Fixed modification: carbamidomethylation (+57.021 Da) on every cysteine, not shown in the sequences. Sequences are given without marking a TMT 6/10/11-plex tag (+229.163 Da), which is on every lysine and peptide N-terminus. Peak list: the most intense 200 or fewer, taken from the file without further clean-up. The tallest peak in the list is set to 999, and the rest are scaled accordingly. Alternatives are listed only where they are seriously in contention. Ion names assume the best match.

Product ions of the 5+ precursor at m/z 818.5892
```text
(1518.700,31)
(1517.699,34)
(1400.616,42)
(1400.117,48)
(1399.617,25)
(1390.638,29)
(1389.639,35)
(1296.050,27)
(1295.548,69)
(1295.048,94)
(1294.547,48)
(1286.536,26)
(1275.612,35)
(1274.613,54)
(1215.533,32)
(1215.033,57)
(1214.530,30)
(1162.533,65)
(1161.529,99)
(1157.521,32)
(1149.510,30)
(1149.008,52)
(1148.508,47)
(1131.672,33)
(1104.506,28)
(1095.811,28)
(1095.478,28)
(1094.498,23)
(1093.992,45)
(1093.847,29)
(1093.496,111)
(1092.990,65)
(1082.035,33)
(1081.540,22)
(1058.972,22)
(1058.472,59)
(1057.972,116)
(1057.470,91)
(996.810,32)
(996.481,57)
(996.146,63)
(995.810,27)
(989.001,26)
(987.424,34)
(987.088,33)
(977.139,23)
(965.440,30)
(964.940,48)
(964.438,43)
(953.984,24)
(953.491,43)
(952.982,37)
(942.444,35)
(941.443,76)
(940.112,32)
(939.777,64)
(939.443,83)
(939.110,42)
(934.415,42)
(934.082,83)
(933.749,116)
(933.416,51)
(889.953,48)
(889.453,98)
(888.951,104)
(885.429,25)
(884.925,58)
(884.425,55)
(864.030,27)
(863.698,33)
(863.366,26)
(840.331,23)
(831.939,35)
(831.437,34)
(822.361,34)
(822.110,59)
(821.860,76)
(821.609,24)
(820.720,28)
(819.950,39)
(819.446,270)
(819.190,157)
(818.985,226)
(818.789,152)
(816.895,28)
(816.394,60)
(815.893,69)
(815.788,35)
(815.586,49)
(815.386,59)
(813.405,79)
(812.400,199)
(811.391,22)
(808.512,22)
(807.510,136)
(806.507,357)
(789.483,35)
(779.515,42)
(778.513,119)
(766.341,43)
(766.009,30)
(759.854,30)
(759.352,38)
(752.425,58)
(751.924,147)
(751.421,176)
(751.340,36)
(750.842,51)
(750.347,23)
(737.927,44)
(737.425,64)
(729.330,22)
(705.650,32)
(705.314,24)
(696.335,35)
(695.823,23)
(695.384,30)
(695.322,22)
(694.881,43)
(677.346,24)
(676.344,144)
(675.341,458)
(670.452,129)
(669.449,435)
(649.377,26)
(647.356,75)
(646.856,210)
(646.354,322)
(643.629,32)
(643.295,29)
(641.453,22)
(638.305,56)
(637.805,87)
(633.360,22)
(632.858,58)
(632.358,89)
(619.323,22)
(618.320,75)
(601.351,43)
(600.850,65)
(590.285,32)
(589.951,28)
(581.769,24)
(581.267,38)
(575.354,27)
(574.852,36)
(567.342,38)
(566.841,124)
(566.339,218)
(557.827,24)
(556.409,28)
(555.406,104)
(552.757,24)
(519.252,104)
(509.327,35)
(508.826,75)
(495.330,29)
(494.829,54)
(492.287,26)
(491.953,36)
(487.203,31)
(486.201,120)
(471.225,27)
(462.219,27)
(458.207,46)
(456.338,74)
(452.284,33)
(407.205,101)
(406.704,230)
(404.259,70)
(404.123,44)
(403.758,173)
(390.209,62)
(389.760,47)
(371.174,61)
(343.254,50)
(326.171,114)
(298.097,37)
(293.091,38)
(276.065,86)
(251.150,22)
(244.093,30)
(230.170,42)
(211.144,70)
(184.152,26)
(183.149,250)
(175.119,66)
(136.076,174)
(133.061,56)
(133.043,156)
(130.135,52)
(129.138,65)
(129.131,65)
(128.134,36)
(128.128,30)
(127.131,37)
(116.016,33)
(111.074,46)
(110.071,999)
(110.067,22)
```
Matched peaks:
175.119 → y(1)
390.209 → y(3)
519.252 → y(4)
618.320 → y(5)
675.341 → y(6)
812.400 → y(7)
406.704 → y(7)++
941.443 → y(8)
471.225 → y(8)++
1104.506 → y(9)
552.757 → y(9)++
1161.529 → y(10)
581.267 → y(10)++
1274.613 → y(11)
637.805 → y(11)++
1389.639 → y(12)
695.322 → y(12)++
1517.699 → y(13)
759.352 → y(13)++
815.893 → y(14)++
884.425 → y(15)++
589.951 → y(15)+++
964.438 → y(16)++
643.295 → y(16)+++
1057.470 → y(18)++
705.314 → y(18)+++
1092.990 → y(19)++
1214.530 → y(21)++
1294.547 → y(22)++
863.366 → y(22)+++
1399.617 → y(24)++
933.416 → y(24)+++
343.254 → b(1)
456.338 → b(2)
555.406 → b(3)
669.449 → b(4)
806.507 → b(5)
403.758 → b(5)++
452.284 → b(6)++
508.826 → b(7)++
1131.672 → b(8)
566.339 → b(8)++
646.354 → b(9)++
694.881 → b(10)++
751.421 → b(11)++
831.437 → b(12)++
888.951 → b(13)++
952.982 → b(14)++
1081.540 → b(17)++
939.110 → b(22)+++
995.810 → b(24)+++
462.219 → y(8)-H2O++
750.347 → y(13)-H2O++
750.842 → y(13)-NH3++
1148.508 → y(20)-NH3++
789.483 → b(5)-NH3
557.827 → b(8)-NH3++
641.453 → a(4)
778.513 → a(5)
183.149 → int PL-CO
211.144 → int PL
244.093 → int DQ
251.150 → int HL
276.065 → int DC
298.097 → int CH
326.171 → int PLD
371.174 → int CPI
404.123 → int CDQ
486.201 → int PLDC
696.335 → int PLDCPI
110.071 → imm(H)
133.043 → imm(C(cam))
136.076 → imm(Y)
230.170 → tag ion
127.131 → reporter ion
128.128 → reporter ion
128.134 → reporter ion
129.131 → reporter ion
129.138 → reporter ion
130.135 → reporter ion
111.074 → imm(H) isotope
184.152 → int PL-CO isotope
404.259 → b(5)++ isotope
407.205 → y(7)++ isotope
487.203 → int PLDC isotope
509.327 → b(7)++ isotope
556.409 → b(3) isotope
566.841 → b(8)++ isotope
567.342 → b(8)++ 2nd isotope
581.769 → y(10)++ isotope
590.285 → y(15)+++ isotope
619.323 → y(5) isotope
638.305 → y(11)++ isotope
643.629 → y(16)+++ isotope
646.856 → b(9)++ isotope
647.356 → b(9)++ 2nd isotope
670.452 → b(4) isotope
676.344 → y(6) isotope
677.346 → y(6) 2nd isotope
695.384 → b(10)++ isotope
695.823 → y(12)++ isotope
705.650 → y(18)+++ isotope
751.340 → y(13)-NH3++ isotope
751.924 → b(11)++ isotope
752.425 → b(11)++ 2nd isotope
759.854 → y(13)++ isotope
779.515 → a(5) isotope
807.510 → b(5) isotope
808.512 → b(5) 2nd isotope
813.405 → y(7) isotope
816.394 → y(14)++ isotope
816.895 → y(14)++ 2nd isotope
831.939 → b(12)++ isotope
863.698 → y(22)+++ isotope
864.030 → y(22)+++ 2nd isotope
884.925 → y(15)++ isotope
885.429 → y(15)++ 2nd isotope
889.453 → b(13)++ isotope
889.953 → b(13)++ 2nd isotope
933.749 → y(24)+++ isotope
934.082 → y(24)+++ 2nd isotope
934.415 → y(24)+++ 3rd isotope
939.443 → b(22)+++ isotope
939.777 → b(22)+++ 2nd isotope
940.112 → b(22)+++ 3rd isotope
942.444 → y(8) isotope
953.491 → b(14)++ isotope
964.940 → y(16)++ isotope
965.440 → y(16)++ 2nd isotope
996.146 → b(24)+++ isotope
996.481 → b(24)+++ 2nd isotope
996.810 → b(24)+++ 3rd isotope
1057.972 → y(18)++ isotope
1058.472 → y(18)++ 2nd isotope
1058.972 → y(18)++ 3rd isotope
1082.035 → b(17)++ isotope
1093.496 → y(19)++ isotope
1093.992 → y(19)++ 2nd isotope
1094.498 → y(19)++ 3rd isotope
1149.008 → y(20)-NH3++ isotope
1149.510 → y(20)-NH3++ 2nd isotope
1162.533 → y(10) isotope
1215.033 → y(21)++ isotope
1215.533 → y(21)++ 2nd isotope
1275.612 → y(11) isotope
1295.048 → y(22)++ isotope
1295.548 → y(22)++ 2nd isotope
1296.050 → y(22)++ 3rd isotope
1390.638 → y(12) isotope
1400.117 → y(24)++ isotope
1400.616 → y(24)++ 2nd isotope
1518.700 → y(13) isotope
Best candidate: LLVNHPLDCPICDQAGECHLQDLGYEHGVENTR - 99%
PTMs: only the fixed ones
Chemical formula: C170[13C]4H271N50[15N]O57S3
Precursor mass error: -1.1 ppm
Backbone bonds with an ion: 30 of 32
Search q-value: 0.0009
Termini: one end was not made by the enzyme
Order not shown by the fragments: G16-E17, N31-T32

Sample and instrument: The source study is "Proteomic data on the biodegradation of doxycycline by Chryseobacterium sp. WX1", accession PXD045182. Species: Chryseobacterium sp. P567. Sample details: strain: WX1; material: cells; time: 24 h; medium: doxycycline degradation medium. Protease for the digest: trypsin. Fragmentation was carried out by HCD, with Orbitrap Exploris 480 as the instrument.